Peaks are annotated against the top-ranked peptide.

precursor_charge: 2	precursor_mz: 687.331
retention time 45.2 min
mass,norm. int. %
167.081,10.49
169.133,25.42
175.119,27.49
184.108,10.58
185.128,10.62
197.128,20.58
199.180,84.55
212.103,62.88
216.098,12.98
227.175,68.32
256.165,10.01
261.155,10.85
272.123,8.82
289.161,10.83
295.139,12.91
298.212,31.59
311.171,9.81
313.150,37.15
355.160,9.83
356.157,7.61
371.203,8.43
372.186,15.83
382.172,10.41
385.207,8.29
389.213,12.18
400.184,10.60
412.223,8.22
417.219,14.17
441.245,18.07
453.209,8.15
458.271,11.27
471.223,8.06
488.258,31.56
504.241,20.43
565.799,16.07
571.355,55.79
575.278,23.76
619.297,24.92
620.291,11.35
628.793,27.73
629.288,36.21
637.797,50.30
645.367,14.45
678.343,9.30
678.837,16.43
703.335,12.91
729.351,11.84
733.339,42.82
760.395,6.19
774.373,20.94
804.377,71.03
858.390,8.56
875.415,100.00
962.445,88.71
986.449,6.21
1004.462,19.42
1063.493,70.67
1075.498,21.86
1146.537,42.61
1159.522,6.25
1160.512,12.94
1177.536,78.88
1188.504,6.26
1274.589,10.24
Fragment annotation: 175.119 [y(1) +R] | 289.161 [y(2) +N] | 417.219 [y(3) +Q] | 488.258 [y(4) +A] | 619.297 [y(5) +M] | 733.339 [y(6) +N] | 804.377 [y(7) +A] | 875.415 [y(8) +A] | 962.445 [y(9) +S] | 1063.493 [y(10) +T] | 1177.536 [y(11) +N] | 1274.589 [y(12) +P] | 637.797 [y(12)++] | 197.128 [b(2) +VP] | 311.171 [b(3) +N] | 412.223 [b(4) +T] | 858.390 [y(8)-NH3] | 1159.522 [y(11)-H2O] | 1160.512 [y(11)-NH3] | 628.793 [y(12)-H2O++] | 629.288 [y(12)-NH3++] | 169.133 [a(2)] | 184.108 [int PN-CO] | 212.103 [int PN] | 216.098 [int NT] | 295.139 [int PNT-H2O] | 313.150 [int PNT] | 400.184 [int PNTS]
Suggested sequence: VPNTSAANMAQNR
Estimated confidence: confident, 99%
Not ruled out: n/a
Modified residues: none
Elemental formula: C54H92N20O20S
Intensity explained: 58%
Bond coverage: 12 of 12
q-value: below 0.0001
Species: Ruegeria pomeroyi
Observed mass: 1372.647 Da
Apparently also in the isolation window: ILAAETAQADQNK (2+), giving 227.175 [b(2)] | 261.155 [y(2)] | 298.212 [b(3)] | 389.213 [y(3)] | 504.241 [y(4)] | 575.278 [y(5)] | 703.335 [y(6)] | 774.373 [y(7)] | 1004.462 [y(9)] | 1075.498 [y(10)] | 1146.537 [y(11)]

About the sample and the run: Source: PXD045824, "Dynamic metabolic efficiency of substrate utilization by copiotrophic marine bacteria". Species in the dataset: Alteromonas macleodii and Ruegeria pomeroyi DSS-3. Sample details: strain: DSS-3; material: cells; medium: acetate. Protease: trypsin. Spectrometer: Orbitrap Fusion.